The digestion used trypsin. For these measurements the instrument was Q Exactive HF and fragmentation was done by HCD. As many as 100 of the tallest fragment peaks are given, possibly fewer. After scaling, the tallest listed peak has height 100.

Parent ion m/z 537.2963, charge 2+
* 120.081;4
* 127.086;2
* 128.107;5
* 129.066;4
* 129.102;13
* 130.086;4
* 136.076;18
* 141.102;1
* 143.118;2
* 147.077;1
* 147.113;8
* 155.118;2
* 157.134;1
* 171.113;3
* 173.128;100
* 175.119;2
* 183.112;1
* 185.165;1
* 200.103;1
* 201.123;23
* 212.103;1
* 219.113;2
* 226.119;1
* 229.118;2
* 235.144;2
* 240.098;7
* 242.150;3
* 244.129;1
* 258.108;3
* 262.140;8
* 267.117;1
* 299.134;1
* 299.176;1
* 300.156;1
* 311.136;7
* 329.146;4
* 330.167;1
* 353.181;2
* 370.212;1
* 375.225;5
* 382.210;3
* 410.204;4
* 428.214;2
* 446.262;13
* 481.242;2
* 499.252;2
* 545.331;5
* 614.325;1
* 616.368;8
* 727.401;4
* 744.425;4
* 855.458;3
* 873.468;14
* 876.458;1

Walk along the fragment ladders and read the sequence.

The 2+ precursor at m/z 537.2963 corresponds to a neutral mass of 1072.578 Da.

y fragments, read from the C-terminus, starting with one water and one proton (19.018):
y1 147.113: +128.095 = K
y2 262.140: +115.027 = D
y3 375.225: +113.085 = L/I
y4 446.262: +71.037 = A
y5 545.331: +99.069 = V
y6 616.368: +71.037 = A
y7 744.425: +128.057 = Q
y8 873.468: +129.043 = E
Beyond the last y ion, up to the whole peptide (MH+): 200.12 = a gap (could be L/I + S, or T + V, in either order)

The b ladder begins at 1.007 (a proton) and is read from the N-terminus:
b2 201.123: +200.116 = a gap (could be L/I + S, or T + V, in either order)
b3 330.167: +129.044 = E

These singly charged ions give only part of the sequence: <gap 200.116>EQAVALDK. Any L could be I.

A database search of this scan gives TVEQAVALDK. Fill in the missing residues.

TV weighs 200.116, for the gap of 200.116.
Calculated mass 1072.576 Da; observed 1072.578 Da.

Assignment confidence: 99%
Annotated peaks:
173.128	a_2
201.123	b_2
873.468	y_8
446.262	y_4
129.102	y_1-H2O
616.368	y_6
262.140	y_2
147.113	y_1
311.136	internal EQA-H2O
240.098	internal EQ-H2O
375.225	y_3
545.331	y_5
329.146	internal EQA
744.425	y_7
130.086	y_1-NH3
727.401	y_7-NH3
258.108	internal EQ
171.113	internal AV
242.150	internal AVA
855.458	y_8-H2O
229.118	internal VE
143.118	internal AV-CO
428.214	internal VEQA
330.167	b_3
183.112	b_2-H2O
200.103	internal QA
300.156	internal ALD
244.129	y_2-H2O
370.212	internal QAVA